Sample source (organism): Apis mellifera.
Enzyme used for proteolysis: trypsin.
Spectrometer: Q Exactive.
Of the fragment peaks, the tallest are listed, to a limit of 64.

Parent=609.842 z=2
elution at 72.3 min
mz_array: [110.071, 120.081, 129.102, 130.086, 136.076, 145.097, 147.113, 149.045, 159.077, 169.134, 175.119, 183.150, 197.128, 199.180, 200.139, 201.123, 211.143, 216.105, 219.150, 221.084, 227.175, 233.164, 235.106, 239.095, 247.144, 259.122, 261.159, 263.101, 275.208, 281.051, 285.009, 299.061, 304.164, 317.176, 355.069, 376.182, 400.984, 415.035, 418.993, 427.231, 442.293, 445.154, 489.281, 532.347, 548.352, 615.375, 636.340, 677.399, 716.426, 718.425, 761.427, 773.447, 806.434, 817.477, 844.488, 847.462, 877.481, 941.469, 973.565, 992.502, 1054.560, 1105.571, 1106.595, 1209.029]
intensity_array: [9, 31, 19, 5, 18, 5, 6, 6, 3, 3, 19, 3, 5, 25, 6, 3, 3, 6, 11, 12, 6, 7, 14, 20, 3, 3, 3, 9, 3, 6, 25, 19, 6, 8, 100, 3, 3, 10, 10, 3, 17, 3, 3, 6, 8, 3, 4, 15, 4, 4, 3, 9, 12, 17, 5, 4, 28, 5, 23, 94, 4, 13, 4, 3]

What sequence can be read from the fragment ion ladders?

With m/z 609.842 and charge 2+, the precursor has a neutral mass of 1217.669 Da.

y series, C-terminal residue first, counted from water plus a proton (19.018):
y1 175.119: +156.101 = R
y(n) 548.352: +373.233 = an unassigned stretch
y(n) 677.399: +129.047 = E
y(n) 806.434: +129.035 = E
y(n) 877.481: +71.047 = A
y(n) 992.502: +115.021 = D
y(n) 1105.571: +113.069 = L/I
Beyond the last y ion, up to the whole peptide (MH+): 113.11 = L/I

Together the steps give LLDAEE[373.233 Da]R, with each open stretch written as its mass. Leu and Ile weigh the same, so both are written L.

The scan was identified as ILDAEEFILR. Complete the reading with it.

FIL weighs 373.237, for the gap of 373.233.
The peptide's calculated mass is 1217.666 Da.

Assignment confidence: near certain, 99%
Fragment annotation: [(175.119, "y(1)"), (548.352, "y(4)"), (677.399, "y(5)"), (806.434, "y(6)"), (877.481, "y(7)"), (992.502, "y(8)"), (1105.571, "y(9)"), (227.175, "b(2)"), (199.180, "a(2)"), (445.154, "internal DAEE"), (120.081, "Imm-F")]